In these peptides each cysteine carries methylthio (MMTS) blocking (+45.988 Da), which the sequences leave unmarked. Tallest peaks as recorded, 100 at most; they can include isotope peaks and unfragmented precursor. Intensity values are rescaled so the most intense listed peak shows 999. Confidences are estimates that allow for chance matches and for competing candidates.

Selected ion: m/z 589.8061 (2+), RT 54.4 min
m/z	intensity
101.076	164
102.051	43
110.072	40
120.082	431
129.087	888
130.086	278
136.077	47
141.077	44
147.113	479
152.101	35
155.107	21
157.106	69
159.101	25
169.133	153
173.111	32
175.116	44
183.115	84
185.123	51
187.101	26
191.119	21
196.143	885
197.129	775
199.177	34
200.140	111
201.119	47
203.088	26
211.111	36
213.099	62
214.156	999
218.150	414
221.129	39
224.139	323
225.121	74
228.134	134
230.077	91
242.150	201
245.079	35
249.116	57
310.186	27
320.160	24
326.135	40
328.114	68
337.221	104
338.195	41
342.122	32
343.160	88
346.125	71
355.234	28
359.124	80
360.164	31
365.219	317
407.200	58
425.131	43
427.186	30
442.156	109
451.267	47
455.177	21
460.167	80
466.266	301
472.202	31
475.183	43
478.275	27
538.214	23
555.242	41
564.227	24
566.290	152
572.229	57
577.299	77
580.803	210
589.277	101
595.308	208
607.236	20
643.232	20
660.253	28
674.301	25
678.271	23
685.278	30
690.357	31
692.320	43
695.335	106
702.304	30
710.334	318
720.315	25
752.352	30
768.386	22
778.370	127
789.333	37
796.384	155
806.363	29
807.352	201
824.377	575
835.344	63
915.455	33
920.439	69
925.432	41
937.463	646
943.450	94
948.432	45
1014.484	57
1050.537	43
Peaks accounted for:
a2+	214.156
y8+	937.463
y7+	824.377
y1+	147.113
imm F	120.082
y2+	218.150
b2-H2O+	224.139
y6+	710.334
y3+	365.219
y4+	466.266
y1-NH3+	130.086
p-H2O++	580.803
y5+	595.308
b2+	242.150
y7-NH3+	807.352
b7-H2O+	796.384
b5-H2O+	566.290
internal-LN	228.134
y2-H2O+	200.140
b6-H2O+	695.335
b3-H2O+	337.221
b8-H2O+	943.450
internal-ND	230.077
internal-LND	343.160
internal-NDET	460.167
y5-H2O+	577.299
b2-NH3+	225.121
internal-DET	346.125
y8-NH3+	920.439
internal-DET-H2O	328.114
b9-H2O+	1014.484
b4-H2O+	451.267
y6-H2O+	692.320
y9+	1050.537
internal-DE	245.079
internal-LNDE	472.202
y7-H2O+	806.363
b3+	355.234
internal-TFA	320.160
Peptide candidates: {"QILNDETFAK": "99%"}
Mods: none
Calculated mass: 1177.5979 Da
Error: -0.2 ppm
Explained intensity: 60%
Cleavages seen: 9 of 9
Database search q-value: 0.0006
Neutral mass: 1177.598 Da

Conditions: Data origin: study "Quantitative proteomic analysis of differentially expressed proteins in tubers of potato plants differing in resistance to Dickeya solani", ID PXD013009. Species of origin: Solanum tuberosum. Sample details: material: tuber tissue. Digestion was done with trypsin. Source instrument: Q Exactive.